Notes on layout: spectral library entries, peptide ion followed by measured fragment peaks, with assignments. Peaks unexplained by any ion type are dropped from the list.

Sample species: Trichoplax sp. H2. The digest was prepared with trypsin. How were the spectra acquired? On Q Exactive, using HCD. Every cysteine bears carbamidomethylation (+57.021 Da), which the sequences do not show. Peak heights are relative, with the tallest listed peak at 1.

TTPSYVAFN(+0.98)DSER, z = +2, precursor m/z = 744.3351
120.081=0.033 imm F
136.075=0.433 imm Y
175.106=0.222 a2
175.121=0.138 y1
185.092=0.432 b2-H2O
203.103=0.221 b2
235.143=0.267 internal-YV-CO
251.102=0.027 internal-SY
263.139=0.255 internal-YV
330.144=0.351 internal-PSY-H2O
334.175=0.207 internal-YVA
348.154=0.494 internal-PSY
391.193=0.292 y3
447.222=0.227 internal-PSYV
506.220=0.409 y4
518.263=0.154 internal-PSYVA
621.245=0.442 y5
634.275=0.027 y11-H2O^2
643.287=0.585 y11^2
665.326=0.038 internal-PSYVAF
693.815=0.032 y12^2
768.314=0.580 y6
839.351=1.000 y7
938.417=0.475 y8
1101.484=0.326 y9
1188.513=0.271 y10
1285.560=0.314 y11
Probability: 99%

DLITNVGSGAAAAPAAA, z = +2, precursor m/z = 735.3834
141.102=0.266 internal-AP-CO
143.082=0.073 y2-H2O
161.092=0.159 y2
169.097=0.861 internal-AP
197.129=0.018 internal-IT-H2O
199.180=0.053 internal-LI-CO
201.124=0.172 a2
215.139=0.064 internal-IT
216.097=0.023 internal-TN
227.176=0.018 internal-LI
229.118=0.255 b2
232.129=0.088 y3
240.134=0.526 internal-AAP
311.171=0.112 y4-H2O
315.166=0.023 internal-TNV
329.182=1.000 y4
342.204=0.130 b3
400.219=0.167 y5
443.249=0.080 b4
539.280=0.034 b5-H2O
540.268=0.023 b5-NH3
557.290=0.022 b5
639.331=0.066 b6-NH3
656.361=0.176 b6
928.471=0.025 b10
1070.542=0.067 b12
1123.577=0.029 b13-H2O
1124.567=0.030 b13-NH3
1141.573=0.075 b13
Probability: 99%

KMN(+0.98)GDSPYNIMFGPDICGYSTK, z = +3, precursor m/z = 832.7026
185.092=0.116 internal-SP
189.088=0.116 internal-ST
200.140=0.440 internal-NI-CO
213.088=0.150 internal-PD
228.134=0.142 internal-NI
270.107=0.211 internal-GPD
335.193=0.390 y3
375.165=0.480 internal-PYN
504.713=0.129 b9^2
520.736=0.694 y9^2
552.254=0.093 b10-H2O^2
555.280=0.383 y5
561.257=0.403 b10^2
616.234=0.097 b6-H2O
634.253=0.132 b6
715.304=0.660 y6
828.396=0.411 y7
1008.416=0.654 b9
1040.475=0.743 y9
1097.496=0.940 y10
1121.495=0.647 b10
1244.569=1.000 y11
1375.606=0.128 y12
Probability: 90%